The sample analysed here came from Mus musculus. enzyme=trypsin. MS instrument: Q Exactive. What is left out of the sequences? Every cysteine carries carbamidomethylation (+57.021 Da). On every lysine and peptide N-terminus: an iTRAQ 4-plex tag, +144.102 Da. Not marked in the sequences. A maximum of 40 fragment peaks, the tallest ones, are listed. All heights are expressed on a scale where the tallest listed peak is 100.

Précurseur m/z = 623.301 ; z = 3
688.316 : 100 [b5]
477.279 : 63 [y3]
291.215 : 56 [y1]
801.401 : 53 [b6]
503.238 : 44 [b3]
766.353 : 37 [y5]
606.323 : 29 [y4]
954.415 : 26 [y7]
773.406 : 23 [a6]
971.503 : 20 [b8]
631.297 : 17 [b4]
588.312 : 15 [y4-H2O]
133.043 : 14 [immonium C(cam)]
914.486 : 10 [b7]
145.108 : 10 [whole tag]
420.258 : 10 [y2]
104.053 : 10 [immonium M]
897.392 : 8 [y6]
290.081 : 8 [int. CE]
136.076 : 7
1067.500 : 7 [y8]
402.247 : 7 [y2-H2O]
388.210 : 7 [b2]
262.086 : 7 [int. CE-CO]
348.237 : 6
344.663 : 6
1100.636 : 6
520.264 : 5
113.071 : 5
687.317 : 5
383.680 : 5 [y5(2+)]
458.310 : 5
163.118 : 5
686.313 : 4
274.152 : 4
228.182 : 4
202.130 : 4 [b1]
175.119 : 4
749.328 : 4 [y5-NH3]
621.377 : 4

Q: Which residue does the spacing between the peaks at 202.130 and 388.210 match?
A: The spacing comes out at 186.080. That corresponds to tryptophan (W), residue mass 186.079.

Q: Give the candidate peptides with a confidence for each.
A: GWDQGLLGMCEGEK
Match confidence: confident, 99%
Other candidates: -

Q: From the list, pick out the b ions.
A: b1, b2, b3, b4, b5, b6, b7 and b8.

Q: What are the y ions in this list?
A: y1, y2, y3, y4, y5, y6, y7 and y8.